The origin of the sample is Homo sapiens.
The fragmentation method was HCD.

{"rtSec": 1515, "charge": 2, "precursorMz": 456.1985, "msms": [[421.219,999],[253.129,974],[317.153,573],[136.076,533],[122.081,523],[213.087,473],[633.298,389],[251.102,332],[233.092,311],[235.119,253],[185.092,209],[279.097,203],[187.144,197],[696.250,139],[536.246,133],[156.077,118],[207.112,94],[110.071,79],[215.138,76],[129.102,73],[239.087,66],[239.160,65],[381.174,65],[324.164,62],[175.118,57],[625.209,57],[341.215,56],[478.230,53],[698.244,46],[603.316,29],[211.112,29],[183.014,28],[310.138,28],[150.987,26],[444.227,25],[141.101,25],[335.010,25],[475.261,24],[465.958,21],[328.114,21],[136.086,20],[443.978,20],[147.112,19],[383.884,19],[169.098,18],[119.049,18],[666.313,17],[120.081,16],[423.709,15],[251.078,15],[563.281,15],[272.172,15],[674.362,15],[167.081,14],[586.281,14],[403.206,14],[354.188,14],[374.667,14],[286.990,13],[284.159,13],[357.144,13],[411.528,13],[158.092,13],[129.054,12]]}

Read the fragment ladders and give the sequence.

With a charge of 2+, the precursor at m/z 456.1985 amounts to 910.382 Da as a neutral molecule.

y ladder, starting at 19.018 for water plus a proton, read from the C-terminus:
y1 156.077: +137.059 = H
y2 253.129: +97.052 = P
y3 324.164: +71.035 = A
y4 421.219: +97.055 = P
y5 536.246: +115.027 = D
y6 633.298: +97.052 = P
Step from the last y ion to MH+: 278.09 = tentatively D + Y, or F + M, or M + M(+15.99), order unknown

So far the sequence reads [278.09]PDPAPH, with masses in place of the unread parts.

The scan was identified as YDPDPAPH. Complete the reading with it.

- YD: calculated 278.090, observed 278.09
Whole peptide: calculated 910.382 Da, measured 910.382.

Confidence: firm, 99%
Fragment annotation: 156.077 -> y1 +H, 253.129 -> y2 +P, 324.164 -> y3 +A, 421.219 -> y4 +P, 211.112 -> y4^2, 536.246 -> y5 +D, 633.298 -> y6 +P, 317.153 -> y6^2, 374.667 -> y7^2 +D, 279.097 -> b2 +YD, 235.119 -> y2-H2O, 403.206 -> y4-H2O, 251.102 -> a2, 141.101 -> int(PA-CO), 169.098 -> int(PA), 185.092 -> int(DP-CO), 213.087 -> int(DP), 310.138 -> int(PDP), 328.114 -> int(DPD), 381.174 -> int(PDPA), 478.230 -> int(PDPAP), 110.071 -> immonium H, 136.076 -> immonium Y